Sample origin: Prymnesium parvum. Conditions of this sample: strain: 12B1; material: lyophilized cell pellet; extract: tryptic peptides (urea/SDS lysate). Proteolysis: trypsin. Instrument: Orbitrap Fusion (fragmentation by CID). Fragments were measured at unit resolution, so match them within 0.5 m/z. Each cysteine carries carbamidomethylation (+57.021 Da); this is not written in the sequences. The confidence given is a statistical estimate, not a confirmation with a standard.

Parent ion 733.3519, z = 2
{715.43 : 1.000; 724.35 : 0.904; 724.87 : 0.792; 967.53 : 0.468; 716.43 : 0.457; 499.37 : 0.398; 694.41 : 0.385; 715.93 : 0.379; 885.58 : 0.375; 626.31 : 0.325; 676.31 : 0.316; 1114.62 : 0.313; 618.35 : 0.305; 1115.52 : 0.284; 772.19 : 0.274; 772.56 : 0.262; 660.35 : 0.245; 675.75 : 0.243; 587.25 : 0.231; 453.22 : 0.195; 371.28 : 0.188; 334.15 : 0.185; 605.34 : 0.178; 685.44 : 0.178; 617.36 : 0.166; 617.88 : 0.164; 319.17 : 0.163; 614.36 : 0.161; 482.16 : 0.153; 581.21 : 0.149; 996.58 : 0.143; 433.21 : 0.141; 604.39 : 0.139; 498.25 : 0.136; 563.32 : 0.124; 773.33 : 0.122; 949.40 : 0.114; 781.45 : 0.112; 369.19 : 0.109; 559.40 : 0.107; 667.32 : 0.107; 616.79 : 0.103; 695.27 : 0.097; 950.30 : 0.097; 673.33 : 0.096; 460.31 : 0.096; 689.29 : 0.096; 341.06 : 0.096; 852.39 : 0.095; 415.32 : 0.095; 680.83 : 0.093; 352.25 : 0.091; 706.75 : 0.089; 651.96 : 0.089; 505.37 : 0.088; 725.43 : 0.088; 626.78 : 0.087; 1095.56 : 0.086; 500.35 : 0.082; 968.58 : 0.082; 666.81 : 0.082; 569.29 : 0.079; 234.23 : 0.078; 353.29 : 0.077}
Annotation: 234.23 y2+ +SK | 371.28 y3+ +H | 499.37 y4+ +Q | 614.36 y5+ +D | 685.44 y6+ +A | 772.56 y7+ +S | 885.58 y8+ +L | 1114.62 y10+ +TQ | 626.31 y11++ +H | 352.25 b3+ +DVH | 453.22 b4+ +T | 581.21 b5+ +Q | 694.41 b6+ +L | 781.45 b7+ +S | 852.39 b8+ +A | 967.53 b9+ +D | 1095.56 b10+ +Q | 996.58 y9-NH3+ | 563.32 b5-H2O+ | 724.35 precursor-H2O++ | 500.35 y4+ M+1 | 695.27 b6+ M+1 | 968.58 b9+ M+1
Proposed peptides:
* DVHTQLSADQHSK, confident
Precursor error: -4.4 ppm
Cleavages seen: 10 of 12
From protein: Uncharacterized protein (AB1Y20_020104, A0AB34JWF3)
Location: 173-185
Measured neutral mass: 1464.689 Da
Order not shown by the fragments: D1-V2, S12-K13